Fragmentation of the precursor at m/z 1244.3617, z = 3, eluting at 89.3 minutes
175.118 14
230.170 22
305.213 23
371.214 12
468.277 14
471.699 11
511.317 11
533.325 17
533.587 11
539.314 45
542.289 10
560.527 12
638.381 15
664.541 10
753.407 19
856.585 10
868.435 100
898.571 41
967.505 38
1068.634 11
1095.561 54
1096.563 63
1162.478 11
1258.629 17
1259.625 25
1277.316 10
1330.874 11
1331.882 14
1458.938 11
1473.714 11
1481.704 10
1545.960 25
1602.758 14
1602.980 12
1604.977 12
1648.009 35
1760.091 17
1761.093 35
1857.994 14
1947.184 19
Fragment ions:
175.118,y1+
305.213,whole tag
468.277,b1+
511.317,a2+
539.314,b2+
638.381,b3+
753.407,b4+
868.435,b5+
898.571,y8+
967.505,b6+
1095.561,b7+
1096.563,b7+ iso1
1258.629,b8+
1259.625,b8+ iso1
1330.874,y9+
1331.882,y9+ iso1
1458.938,y10+
1545.960,y11+
1760.091,y13+
Likeliest peptide: [+304.2071]-YAVDDVQYVDEIASVLTSQK[+304.2071]PSVLLTLR
ID confidence: very strong, 99%
Not ruled out: none in contention
Chemical formula: C156[13C]14H278N36[15N]4O52 | Precursor error: -1.5 ppm | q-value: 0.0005 | Taxon: Homo sapiens | Observed mass: 3730.063 Da | Order taken from the database: V9-V15, L16-T17, P21-L27

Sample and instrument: Organism(s): Homo sapiens. The sample: strain: IMR-90; material: lung fibroblast culture supernatant (secretome); method: TMT multiplexed, Orbitrap Fusion Lumos; extract: tryptic peptides. Digestion enzyme: trypsin.